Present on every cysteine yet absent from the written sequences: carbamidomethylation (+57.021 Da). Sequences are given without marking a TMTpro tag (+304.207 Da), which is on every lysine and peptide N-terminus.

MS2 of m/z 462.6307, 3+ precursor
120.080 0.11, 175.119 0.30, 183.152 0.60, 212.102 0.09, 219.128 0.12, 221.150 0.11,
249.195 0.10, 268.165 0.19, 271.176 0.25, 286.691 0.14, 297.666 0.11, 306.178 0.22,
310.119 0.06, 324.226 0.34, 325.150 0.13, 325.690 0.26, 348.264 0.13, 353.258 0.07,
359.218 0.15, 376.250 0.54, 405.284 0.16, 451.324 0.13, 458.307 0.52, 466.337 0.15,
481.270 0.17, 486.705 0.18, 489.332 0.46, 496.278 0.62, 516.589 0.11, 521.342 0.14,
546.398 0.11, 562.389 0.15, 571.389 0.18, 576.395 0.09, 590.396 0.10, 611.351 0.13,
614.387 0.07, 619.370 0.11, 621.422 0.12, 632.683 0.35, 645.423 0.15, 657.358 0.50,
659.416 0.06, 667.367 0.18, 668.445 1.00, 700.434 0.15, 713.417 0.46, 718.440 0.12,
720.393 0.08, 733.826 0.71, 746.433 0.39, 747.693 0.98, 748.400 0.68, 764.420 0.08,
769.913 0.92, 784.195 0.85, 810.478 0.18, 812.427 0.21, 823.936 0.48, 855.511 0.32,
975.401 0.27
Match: ALTQPLGLLR (99%)
Modified residues: only the fixed ones
Error: -1.7 ppm
Backbone bonds with an ion: 6 of 9
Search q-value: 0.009
Protein match: Myeloid-associated differentiation marker (MYADM, Q96S97)
Protein's organism: Homo sapiens
Residues the ladder does not order: T3-Q4, G7-L9
Annotated peaks:
668.445  y6
376.250  b1
458.307  y4
489.332  b2
175.119  y1
271.176  y2-NH3
268.165  int PLG
571.389  y5
700.434  b4-H2O
562.389  a3
718.440  b4

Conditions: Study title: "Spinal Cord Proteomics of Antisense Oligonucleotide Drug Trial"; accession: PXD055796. The sample under study is from Homo sapiens. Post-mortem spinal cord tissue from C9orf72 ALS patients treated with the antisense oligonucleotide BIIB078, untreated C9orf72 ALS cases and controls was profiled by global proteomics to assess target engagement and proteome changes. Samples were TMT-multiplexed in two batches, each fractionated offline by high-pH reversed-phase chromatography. Experimental condition: run type: fraction series; material: spinal cord tissue; extract: high-pH reversed-phase peptide fraction; fraction: 28. The enzyme used for digestion was trypsin. Fragmentation by HCD; spectra measured on Orbitrap Astral.